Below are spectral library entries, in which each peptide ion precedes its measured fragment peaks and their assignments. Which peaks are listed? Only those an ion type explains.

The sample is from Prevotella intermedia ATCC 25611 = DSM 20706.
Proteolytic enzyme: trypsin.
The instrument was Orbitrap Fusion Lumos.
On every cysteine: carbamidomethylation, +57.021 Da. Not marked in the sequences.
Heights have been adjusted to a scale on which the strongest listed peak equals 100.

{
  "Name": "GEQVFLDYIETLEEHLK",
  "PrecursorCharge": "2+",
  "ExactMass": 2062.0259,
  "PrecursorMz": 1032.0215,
  "ions": [[120.08, 15, "imm F"], [129.10, 13, "y1-H2O"], [136.08, 11, "imm Y"], [147.11, 7, "y1"], [159.08, 9, "a2"], [187.07, 28, "b2"], [200.14, 8, "int. QV-CO"], [215.14, 7, "int. TL"], [223.16, 6, "int. HL-CO"], [228.13, 10, "int. QV"], [243.13, 16, "int. IE"], [247.14, 8, "int. VF"], [251.15, 10, "int. HL"], [258.11, 7, "int. EQ"], [315.13, 100, "b3"], [375.20, 5, "int. QVF"], [376.19, 15, "int. FLD"], [386.20, 15, "a4"], [392.18, 7, "int. LDY"], [397.26, 26, "y3"], [414.20, 28, "b4"], [505.26, 9, "int. LDYI"], [509.24, 7, "int. LEEH"], [526.30, 19, "y4"], [533.27, 6, "a5"], [561.27, 11, "b5"], [655.34, 16, "y5"], [768.43, 8, "y6"], [869.47, 18, "y7"], [980.51, 7, "y8-H2O"], [998.51, 34, "y8"], [1111.60, 29, "y9"], [1274.66, 34, "y10"], [1372.67, 6, "y11-NH3"], [1389.69, 53, "y11"], [1502.77, 38, "y12"], [1631.83, 7, "y13-H2O"], [1649.84, 44, "y13"], [1748.91, 7, "y14"], [1749.92, 10, "y14 isotope"]]
}
Reliability: 0.99

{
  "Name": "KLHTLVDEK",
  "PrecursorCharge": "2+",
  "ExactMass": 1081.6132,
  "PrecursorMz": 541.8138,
  "ions": [[84.08, 33, "imm K-NH3"], [101.11, 7, "a1"], [110.07, 16, "imm H"], [129.10, 100, "y1-H2O"], [130.09, 14, "y1-NH3"], [147.11, 33, "y1"], [224.18, 6, "b2-H2O"], [225.16, 5, "b2-NH3"], [239.12, 10, "int. HT"], [242.19, 14, "b2"], [251.15, 9, "int. LH"], [258.15, 67, "y2-H2O"], [276.16, 82, "y2"], [351.25, 3, "a3"], [352.20, 7, "int. LHT"], [361.24, 11, "b3-H2O"], [379.25, 17, "b3"], [391.19, 16, "y3"], [404.24, 3, "b7 2+"], [412.22, 21, "y7-H2O 2+"], [421.23, 52, "y7 2+"], [429.24, 3, "int. TLVD"], [451.27, 8, "int. HTLV"], [462.29, 5, "b4-H2O"], [468.77, 8, "b8 2+"], [477.77, 10, "y8 2+"], [480.30, 6, "b4"], [490.26, 12, "y4"], [532.81, 20, "prec-H2O 2+"], [565.39, 4, "a5"], [575.37, 5, "b5-H2O"], [593.38, 9, "b5"], [603.34, 16, "y5"], [664.46, 3, "a6"], [674.44, 4, "b6-H2O"], [686.38, 4, "y6-H2O"], [692.45, 9, "b6"], [704.39, 44, "y6"], [789.47, 13, "b7-H2O"], [807.48, 53, "b7"], [823.44, 12, "y7-H2O"], [841.45, 57, "y7"], [908.53, 3, "a8"], [918.51, 5, "b8-H2O"], [936.52, 14, "b8"], [954.53, 28, "y8"]]
}
Reliability: 0.99